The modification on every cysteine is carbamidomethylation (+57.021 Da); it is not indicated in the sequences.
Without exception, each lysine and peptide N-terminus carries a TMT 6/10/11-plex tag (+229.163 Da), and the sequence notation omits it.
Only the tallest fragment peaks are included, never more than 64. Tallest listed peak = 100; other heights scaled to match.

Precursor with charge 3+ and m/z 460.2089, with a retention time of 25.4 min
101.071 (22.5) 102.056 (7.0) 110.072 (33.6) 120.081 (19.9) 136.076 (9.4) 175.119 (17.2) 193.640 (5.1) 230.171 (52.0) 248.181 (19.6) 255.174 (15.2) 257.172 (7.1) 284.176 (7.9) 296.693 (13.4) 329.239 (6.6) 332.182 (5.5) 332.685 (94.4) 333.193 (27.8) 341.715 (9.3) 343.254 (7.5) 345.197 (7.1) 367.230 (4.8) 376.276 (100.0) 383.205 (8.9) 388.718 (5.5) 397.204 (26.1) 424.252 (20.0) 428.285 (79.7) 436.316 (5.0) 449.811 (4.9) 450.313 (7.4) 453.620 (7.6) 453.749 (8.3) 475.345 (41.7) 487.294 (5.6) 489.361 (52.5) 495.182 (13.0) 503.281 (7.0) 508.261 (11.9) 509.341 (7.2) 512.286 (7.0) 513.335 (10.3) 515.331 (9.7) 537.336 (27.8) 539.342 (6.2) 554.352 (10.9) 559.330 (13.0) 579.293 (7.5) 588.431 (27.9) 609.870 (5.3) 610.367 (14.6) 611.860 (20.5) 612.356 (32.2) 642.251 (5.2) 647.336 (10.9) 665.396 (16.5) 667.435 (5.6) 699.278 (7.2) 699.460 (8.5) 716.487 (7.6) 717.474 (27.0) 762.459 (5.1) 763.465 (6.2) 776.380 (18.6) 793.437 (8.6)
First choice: DYATGFCCR
Confidence in the match: 90%
Calculated monoisotopic mass: 1377.6008 Da; Error: +2.9 ppm; Explained intensity: 13%; Bond coverage: 7 of 8; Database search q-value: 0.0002; Observed mass: 1377.605 Da
Assignments: 120.081 [Imm-F], 136.076 [Imm-Y], 175.119 [y1], 230.171 [intact tag], 345.197 [b1], 495.182 [y3], 508.261 [b2], 579.293 [b3], 642.251 [y4], 699.278 [y5]
Looks chimeric with: HGIQQVLK (3+), giving 376.276 [y1], 424.252 [b2], 489.361 [y2], 537.336 [b3], 588.431 [y3], 665.396 [b4], 716.487 [y4]

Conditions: Derived from Rattus norvegicus. Sample details: material: adenohypophysis; multiplexed conditions: negative control and GnRH (gonadorelin) treated. Peptides were produced with trypsin as the protease. For these measurements the instrument was Q Exactive HF and fragmentation was done by HCD.